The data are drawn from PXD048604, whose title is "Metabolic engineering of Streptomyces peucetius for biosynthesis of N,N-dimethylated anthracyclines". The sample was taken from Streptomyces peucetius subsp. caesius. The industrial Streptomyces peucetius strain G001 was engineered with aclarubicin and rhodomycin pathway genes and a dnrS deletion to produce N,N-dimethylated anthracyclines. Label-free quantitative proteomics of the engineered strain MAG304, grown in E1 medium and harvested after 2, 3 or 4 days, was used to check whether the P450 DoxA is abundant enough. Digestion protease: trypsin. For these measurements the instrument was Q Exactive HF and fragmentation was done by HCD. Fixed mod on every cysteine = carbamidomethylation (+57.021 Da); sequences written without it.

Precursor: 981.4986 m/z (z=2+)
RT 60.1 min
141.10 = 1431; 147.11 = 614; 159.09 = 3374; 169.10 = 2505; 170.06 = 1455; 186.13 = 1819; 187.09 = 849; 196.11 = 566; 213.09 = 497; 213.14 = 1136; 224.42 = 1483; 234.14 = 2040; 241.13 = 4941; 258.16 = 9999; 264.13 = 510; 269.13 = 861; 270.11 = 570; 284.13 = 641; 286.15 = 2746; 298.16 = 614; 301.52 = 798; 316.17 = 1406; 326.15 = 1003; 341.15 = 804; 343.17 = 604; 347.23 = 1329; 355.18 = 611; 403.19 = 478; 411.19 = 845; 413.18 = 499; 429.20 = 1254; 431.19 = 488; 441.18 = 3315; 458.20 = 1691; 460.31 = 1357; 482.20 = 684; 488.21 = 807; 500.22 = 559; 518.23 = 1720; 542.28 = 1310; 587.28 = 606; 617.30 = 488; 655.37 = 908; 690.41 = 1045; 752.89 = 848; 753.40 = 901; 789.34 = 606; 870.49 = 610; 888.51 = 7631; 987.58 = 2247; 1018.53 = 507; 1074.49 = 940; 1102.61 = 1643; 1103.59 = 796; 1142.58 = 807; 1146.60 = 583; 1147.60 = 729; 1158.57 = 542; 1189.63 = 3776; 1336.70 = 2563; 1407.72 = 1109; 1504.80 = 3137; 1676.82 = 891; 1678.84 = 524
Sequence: WVGDPAFSDVPTTELLSK (confident, 99%)
Elemental formula: C90H136N20O29
Share of listed intensity explained: 69%
Bond coverage: 14 of 17
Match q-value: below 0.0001
Residues whose order the peaks leave open: W1-V2, P11-T12, T13-E14
Labelled peaks:
258.16  a2
888.51  y8
1189.63  y11
159.09  immonium W
1504.80  y14
286.15  b2
1336.70  y12
169.10  int. PA
987.58  y9
234.14  y2
518.23  int. PAFSD
458.20  b4
1102.61  y10
141.10  int. PA-CO
316.17  int. PAF
460.31  y4
347.23  y3
542.28  int. PTTEL
429.20  int. PTTE
1407.72  y13
690.41  y6
1074.49  b10
655.37  int. PTTELL
753.40  y14++ isotope
1676.82  y16
752.89  y14++
341.15  int. GDPA
284.13  int. DPA
147.11  y1
870.49  y8-H2O
343.17  b3
270.11  int. GDP
213.09  int. DP
617.30  int. PAFSDV
431.19  int. DPAF
403.19  int. PAFS